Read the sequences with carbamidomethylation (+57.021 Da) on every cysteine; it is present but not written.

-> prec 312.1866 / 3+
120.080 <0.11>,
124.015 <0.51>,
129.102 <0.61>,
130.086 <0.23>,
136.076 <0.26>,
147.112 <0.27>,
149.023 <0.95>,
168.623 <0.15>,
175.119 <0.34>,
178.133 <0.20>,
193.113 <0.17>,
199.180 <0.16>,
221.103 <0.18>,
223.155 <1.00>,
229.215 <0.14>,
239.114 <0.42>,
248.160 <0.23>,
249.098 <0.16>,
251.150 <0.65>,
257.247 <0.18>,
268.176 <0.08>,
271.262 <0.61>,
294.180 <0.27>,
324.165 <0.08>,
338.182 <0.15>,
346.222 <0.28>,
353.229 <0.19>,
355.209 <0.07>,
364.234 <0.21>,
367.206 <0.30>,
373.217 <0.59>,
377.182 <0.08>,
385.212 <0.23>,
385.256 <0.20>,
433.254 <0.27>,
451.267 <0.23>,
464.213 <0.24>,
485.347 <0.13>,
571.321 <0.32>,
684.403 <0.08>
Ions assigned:
- y1-H2O, 129.102
- y1-NH3, 130.086
- y1, 147.112
- y3++, 193.113
- a2, 223.155
- y2, 248.160
- b2, 251.150
- int SVH, 324.165
- int VHT, 338.182
- b3-H2O, 346.222
- b3, 364.234
- y3-H2O, 367.206
- b4-H2O, 433.254
- b4, 451.267
- y5, 571.321
- y6, 684.403
Putative IDs:
1. HILSVHTK (confidence 0.50)
2. HIISVHTK (confidence 0.50)
Neutral mass: 933.538 Da

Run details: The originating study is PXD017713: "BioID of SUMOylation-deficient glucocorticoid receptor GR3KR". The sample under study is from Homo sapiens. Sample details: strain: Flp-In 293 T-REx; material: cells; genotype: BirA*-GR3KR SUMOylation-deficient glucocorticoid receptor (K277,293,703R), tetracycline-inducible; treatment: dexamethasone; time: 6 h; extract: Strep-Tactin biotin pull-down. For digestion, trypsin was used. How were the spectra acquired? On LTQ Orbitrap Elite, using HCD.